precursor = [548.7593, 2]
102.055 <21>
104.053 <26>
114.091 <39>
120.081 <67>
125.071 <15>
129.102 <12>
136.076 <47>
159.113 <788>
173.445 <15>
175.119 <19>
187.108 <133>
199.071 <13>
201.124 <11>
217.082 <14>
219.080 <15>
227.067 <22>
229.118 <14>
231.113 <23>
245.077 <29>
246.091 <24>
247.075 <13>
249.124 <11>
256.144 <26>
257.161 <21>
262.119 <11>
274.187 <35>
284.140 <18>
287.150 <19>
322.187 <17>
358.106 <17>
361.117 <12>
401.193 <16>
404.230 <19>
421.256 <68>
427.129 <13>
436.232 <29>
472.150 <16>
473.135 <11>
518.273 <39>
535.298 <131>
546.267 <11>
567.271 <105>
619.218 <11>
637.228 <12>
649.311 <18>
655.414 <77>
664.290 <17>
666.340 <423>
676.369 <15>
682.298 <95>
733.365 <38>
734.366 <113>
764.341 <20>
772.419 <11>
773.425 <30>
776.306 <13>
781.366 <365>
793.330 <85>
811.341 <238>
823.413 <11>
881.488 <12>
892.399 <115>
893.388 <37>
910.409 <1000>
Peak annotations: y(2) +RV 274.19; y(3) +F 421.26; y(4) +N 535.30; y(5) +M 666.34; y(6) +D 781.37; y(7) +E 910.41; b(2) +SV 187.11; y(2)-NH3 257.16; y(3)-NH3 404.23; y(4)-NH3 518.27; y(5)-NH3 649.31; y(6)-NH3 764.34; y(7)-H2O 892.40; y(7)-NH3 893.39; a(2) 159.11; internal VE-CO 201.12; internal ED-CO 217.08; internal DM-CO 219.08; internal ED-H2O 227.07; internal VE 229.12; internal ED 245.08; internal MN 246.09; internal DM 247.08; internal NF 262.12; internal DMN 361.12; Imm-E 102.06; Imm-M 104.05; Imm-F 120.08
Ranking:
- SVEDMNFRV, 99%
PTMs: none
Precursor error: +2.0 ppm
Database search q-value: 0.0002
Observed mass: 1095.504 Da
Order taken from the database: S1-V2, R8-V9

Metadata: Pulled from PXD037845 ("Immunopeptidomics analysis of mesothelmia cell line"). This one is from Homo sapiens. Data were acquired on peptides that had not been treated with a protease. Mass spectrometer used: Orbitrap Fusion.